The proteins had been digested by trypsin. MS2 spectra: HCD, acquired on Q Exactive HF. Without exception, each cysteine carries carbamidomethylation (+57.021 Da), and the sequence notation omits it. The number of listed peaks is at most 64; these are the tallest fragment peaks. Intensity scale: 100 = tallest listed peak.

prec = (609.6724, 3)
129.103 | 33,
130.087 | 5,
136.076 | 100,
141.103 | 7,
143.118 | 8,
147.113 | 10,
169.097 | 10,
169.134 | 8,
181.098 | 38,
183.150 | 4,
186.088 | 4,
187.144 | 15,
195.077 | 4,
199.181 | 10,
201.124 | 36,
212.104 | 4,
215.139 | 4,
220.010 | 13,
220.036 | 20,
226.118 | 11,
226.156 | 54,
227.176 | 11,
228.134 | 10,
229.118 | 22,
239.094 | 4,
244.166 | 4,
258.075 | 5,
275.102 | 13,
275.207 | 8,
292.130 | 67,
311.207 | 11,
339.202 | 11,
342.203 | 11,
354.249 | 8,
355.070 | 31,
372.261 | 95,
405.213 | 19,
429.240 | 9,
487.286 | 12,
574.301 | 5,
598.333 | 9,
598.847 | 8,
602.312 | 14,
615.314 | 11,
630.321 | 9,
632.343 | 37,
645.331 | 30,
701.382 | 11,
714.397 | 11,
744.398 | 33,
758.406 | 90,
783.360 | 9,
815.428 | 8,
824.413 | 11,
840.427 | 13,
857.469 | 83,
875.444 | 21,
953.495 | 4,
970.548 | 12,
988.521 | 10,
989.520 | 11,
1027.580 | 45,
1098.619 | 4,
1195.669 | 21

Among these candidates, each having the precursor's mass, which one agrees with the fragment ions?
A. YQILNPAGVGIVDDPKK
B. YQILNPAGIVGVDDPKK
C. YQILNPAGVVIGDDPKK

Candidate B, YQILNPAGIVGVDDPKK. Number of matched b and y ions: 14 for A, 17 for B and 13 for C.

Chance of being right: 99%
Explained peaks:
ion	m/z
y1-H2O	129.10
y1-NH3	130.09
immonium Y	136.08
int. PA-CO	141.10
y1	147.11
int. PA	169.10
int. IL-CO	199.18
int. NP	212.10
int. PAG	226.12
int. PK	226.16
int. IL	227.18
int. LN	228.13
b2-NH3	275.10
y2	275.21
b2	292.13
int. PAGI	339.20
y3-H2O	354.25
y3	372.26
b3	405.21
y8^2	429.24
y4	487.29
y12^2	598.33
y5	602.31
b5-NH3	615.31
b5	632.34
y6	701.38
y7	758.41
b8-NH3	840.43
y8	857.47
b9	970.55
y10	1027.58
y11	1098.62
y12	1195.67